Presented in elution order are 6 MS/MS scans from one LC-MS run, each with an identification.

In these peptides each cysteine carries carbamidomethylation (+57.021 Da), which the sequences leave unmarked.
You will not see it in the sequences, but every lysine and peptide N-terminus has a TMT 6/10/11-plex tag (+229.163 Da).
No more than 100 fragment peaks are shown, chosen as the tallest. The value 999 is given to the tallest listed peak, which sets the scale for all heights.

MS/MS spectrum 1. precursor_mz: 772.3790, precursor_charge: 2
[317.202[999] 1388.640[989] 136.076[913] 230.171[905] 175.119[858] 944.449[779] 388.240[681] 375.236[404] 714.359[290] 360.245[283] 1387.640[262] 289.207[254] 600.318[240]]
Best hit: SAPDNYYESLR - 99%
Bonds covered: 6 of 10
Peaks accounted for: [(175.119, "y1"), (375.236, "y3"), (944.449, "y7"), (317.202, "b1"), (388.240, "b2"), (600.318, "b4"), (714.359, "b5"), (289.207, "a1"), (360.245, "a2"), (136.076, "imm(Y)"), (230.171, "whole tag")]

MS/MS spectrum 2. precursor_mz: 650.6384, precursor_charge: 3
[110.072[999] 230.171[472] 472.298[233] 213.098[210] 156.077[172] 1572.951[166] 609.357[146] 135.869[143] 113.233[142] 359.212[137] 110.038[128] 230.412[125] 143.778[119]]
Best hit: ELHSEVDSVFSYDGH - 90%
Bonds covered: 5 of 14
Peaks accounted for: [(156.077, "y1"), (213.098, "y2"), (359.212, "b1"), (472.298, "b2"), (609.357, "b3"), (110.072, "imm(H)"), (230.171, "whole tag")]

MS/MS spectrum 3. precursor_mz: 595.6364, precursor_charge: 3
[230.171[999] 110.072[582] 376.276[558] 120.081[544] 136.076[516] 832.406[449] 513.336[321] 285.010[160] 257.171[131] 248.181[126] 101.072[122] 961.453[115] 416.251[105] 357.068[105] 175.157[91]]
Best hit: WVSDDEYFHK as its M+1 isotope - 99%
Bonds covered: 5 of 9
Peaks accounted for: [(376.276, "y1"), (513.336, "y2"), (257.171, "y2++"), (416.251, "b1"), (832.406, "b5"), (961.453, "b6"), (110.072, "imm(H)"), (120.081, "imm(F)"), (136.076, "imm(Y)"), (230.171, "whole tag")]

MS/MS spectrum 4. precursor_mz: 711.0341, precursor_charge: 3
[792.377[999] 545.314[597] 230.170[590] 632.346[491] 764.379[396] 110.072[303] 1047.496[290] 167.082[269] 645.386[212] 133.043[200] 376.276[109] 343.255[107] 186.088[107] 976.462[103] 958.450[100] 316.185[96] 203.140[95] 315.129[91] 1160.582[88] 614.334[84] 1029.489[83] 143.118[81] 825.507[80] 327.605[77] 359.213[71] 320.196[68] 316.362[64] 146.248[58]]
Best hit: ISDSCPSALGIAENANVLA - 90%
Bonds covered: 8 of 18
Peaks accounted for: [(203.140, "y2"), (343.255, "b1"), (545.314, "b3"), (632.346, "b4"), (792.377, "b5"), (976.462, "b7"), (1047.496, "b8"), (1160.582, "b9"), (614.334, "b4-H2O"), (958.450, "b7-H2O"), (1029.489, "b8-H2O"), (764.379, "a5"), (186.088, "internal NA"), (315.129, "internal AEN"), (133.043, "imm(C(cam))"), (230.170, "whole tag")]

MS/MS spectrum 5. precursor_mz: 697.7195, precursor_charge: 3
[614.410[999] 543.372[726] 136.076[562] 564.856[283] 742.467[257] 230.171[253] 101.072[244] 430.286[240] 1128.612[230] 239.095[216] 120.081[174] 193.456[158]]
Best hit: SILAQEEQIYQLQSVL - 90%
Bonds covered: 5 of 15
Peaks accounted for: [(430.286, "b2"), (543.372, "b3"), (614.410, "b4"), (742.467, "b5"), (1128.612, "b8"), (101.072, "imm(Q)"), (136.076, "imm(Y)"), (230.171, "whole tag")]

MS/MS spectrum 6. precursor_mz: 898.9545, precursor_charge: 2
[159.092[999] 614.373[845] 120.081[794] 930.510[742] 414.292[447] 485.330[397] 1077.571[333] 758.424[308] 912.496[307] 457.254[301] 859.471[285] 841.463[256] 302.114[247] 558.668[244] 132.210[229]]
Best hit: AIAESGTAFWDGLVM - 99%
Bonds covered: 7 of 14
Peaks accounted for: [(414.292, "b2"), (485.330, "b3"), (614.373, "b4"), (758.424, "b6"), (859.471, "b7"), (930.510, "b8"), (1077.571, "b9"), (841.463, "b7-H2O"), (912.496, "b8-H2O"), (302.114, "internal WD"), (120.081, "imm(F)"), (159.092, "imm(W)")]

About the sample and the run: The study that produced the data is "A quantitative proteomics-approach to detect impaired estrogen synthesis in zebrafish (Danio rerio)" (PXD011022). Source species: Danio rerio. Sample conditions: material: liver; time: 21 days exposure. Cleavage enzyme: trypsin. Instrument | Q Exactive.